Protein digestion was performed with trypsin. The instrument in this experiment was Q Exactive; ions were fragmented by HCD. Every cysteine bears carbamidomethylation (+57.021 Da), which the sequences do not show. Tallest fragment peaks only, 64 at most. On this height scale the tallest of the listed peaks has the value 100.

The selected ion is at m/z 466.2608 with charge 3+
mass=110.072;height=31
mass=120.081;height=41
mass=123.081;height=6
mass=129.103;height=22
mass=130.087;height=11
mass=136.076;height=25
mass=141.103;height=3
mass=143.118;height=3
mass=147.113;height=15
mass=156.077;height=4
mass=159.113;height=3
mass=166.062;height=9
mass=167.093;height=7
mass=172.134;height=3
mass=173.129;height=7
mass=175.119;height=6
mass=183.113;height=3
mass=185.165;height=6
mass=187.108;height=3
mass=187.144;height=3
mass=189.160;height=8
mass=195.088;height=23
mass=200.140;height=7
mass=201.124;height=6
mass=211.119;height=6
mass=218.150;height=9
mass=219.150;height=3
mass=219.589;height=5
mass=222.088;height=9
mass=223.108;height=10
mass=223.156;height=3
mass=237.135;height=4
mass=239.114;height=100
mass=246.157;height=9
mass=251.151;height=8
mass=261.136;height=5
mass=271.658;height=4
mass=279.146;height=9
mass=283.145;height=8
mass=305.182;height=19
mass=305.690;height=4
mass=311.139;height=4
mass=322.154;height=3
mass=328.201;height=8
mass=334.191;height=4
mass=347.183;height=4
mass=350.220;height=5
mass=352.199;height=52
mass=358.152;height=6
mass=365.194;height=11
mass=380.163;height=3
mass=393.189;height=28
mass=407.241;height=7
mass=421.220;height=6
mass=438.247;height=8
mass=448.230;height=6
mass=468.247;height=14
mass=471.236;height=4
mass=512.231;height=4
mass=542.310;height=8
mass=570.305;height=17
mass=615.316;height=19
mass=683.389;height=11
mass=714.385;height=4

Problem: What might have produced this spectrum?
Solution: LVHGYIVFYSAK (99%)

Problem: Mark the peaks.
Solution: 110.072 is imm(H), 120.081 is imm(F), 129.103 is y1-H2O, 130.087 is y1-NH3, 136.076 is imm(Y), 147.113 is y1, 185.165 is a2, 200.140 is y2-H2O, 201.124 is y2-NH3, 218.150 is y2, 305.182 is y3, 350.220 is b3, 358.152 is internal HGY, 407.241 is b4, 468.247 is y4, 471.236 is internal HGYI, 542.310 is a5, 570.305 is b5, 615.316 is y5, 683.389 is b6, 714.385 is y6

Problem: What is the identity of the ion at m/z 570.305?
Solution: m/z 570.305 represents b5, namely the first 5 residues (LVHGY), charge 1+.

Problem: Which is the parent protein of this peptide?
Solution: Rho GTPase-activating protein 35 (ARHGAP35, Q9NRY4), residues 851 to 862.

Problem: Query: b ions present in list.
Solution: b3, b4, b5 and b6.

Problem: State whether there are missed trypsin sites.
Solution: None present.